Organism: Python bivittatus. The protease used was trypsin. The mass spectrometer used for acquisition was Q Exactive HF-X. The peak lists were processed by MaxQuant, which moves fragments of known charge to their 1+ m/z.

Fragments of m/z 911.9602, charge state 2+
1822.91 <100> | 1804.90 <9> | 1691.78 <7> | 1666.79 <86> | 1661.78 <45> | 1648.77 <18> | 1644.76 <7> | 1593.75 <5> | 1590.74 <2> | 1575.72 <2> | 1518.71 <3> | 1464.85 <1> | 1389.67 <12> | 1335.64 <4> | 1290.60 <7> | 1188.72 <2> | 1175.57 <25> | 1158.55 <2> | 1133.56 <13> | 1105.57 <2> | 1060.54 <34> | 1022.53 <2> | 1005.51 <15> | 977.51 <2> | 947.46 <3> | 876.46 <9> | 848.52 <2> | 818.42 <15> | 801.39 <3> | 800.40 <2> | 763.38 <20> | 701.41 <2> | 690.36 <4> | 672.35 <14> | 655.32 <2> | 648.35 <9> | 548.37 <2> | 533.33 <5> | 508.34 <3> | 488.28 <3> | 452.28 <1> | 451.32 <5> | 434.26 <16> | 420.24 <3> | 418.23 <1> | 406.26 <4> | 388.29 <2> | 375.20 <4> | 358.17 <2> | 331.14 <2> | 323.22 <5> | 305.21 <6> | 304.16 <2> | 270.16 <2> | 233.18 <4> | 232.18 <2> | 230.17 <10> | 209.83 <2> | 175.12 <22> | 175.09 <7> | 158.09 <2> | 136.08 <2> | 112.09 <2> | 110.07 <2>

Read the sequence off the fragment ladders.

Precursor m/z 911.9602 at 2+ works out to 1821.906 Da neutral mass.

Reading the y ions from the C-terminus, with water plus a proton (19.018) as the start:
y1 175.12: +156.10 = R
y2 304.16: +129.04 = E
y ion 690.36: +386.20 = a gap of unknown composition
y ion 818.42: +128.06 = Q
y ion 947.46: +129.04 = E
y ion 1060.54: +113.08 = L/I
y ion 1175.57: +115.03 = D
y ion 1290.60: +115.03 = D
y ion 1389.67: +99.07 = V
Remaining mass between the last y ion and MH+: 433.24 = E with the terminal +304.21

For the b series, read from the N-terminus and start from a proton (1.007):
b1 434.26: +433.25 = E with the terminal +304.21
b2 533.33: +99.07 = V
b3 648.35: +115.02 = D
b4 763.38: +115.03 = D
b5 876.46: +113.08 = L/I
b6 1005.51: +129.05 = E
b7 1133.56: +128.05 = Q

From these steps alone: (tmtpro)-EVDDLEQ<gap 386.20>ER. Each L may be isoleucine.

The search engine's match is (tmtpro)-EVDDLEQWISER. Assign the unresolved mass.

The gap of 386.20 is WIS, calculated 386.195.
Calculated mass 1821.907 Da; observed 1821.906 Da.

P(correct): 99%
Matched peaks: {"imm. R-NH3": 112.09, "y1-NH3": 158.09, "y1": 175.12, "y2": 304.16, "tag ion": 305.21, "a1": 406.26, "b1": 434.26, "b2": 533.33, "b3": 648.35, "y5-H2O": 672.35, "y5": 690.36, "b4": 763.38, "y6-H2O": 800.40, "y6-NH3": 801.39, "y6": 818.42, "b5": 876.46, "y7": 947.46, "a6": 977.51, "b6": 1005.51, "y8": 1060.54, "a7": 1105.57, "b7": 1133.56, "y9-NH3": 1158.55, "y9": 1175.57, "y10": 1290.60, "y11": 1389.67, "prec": 1822.91}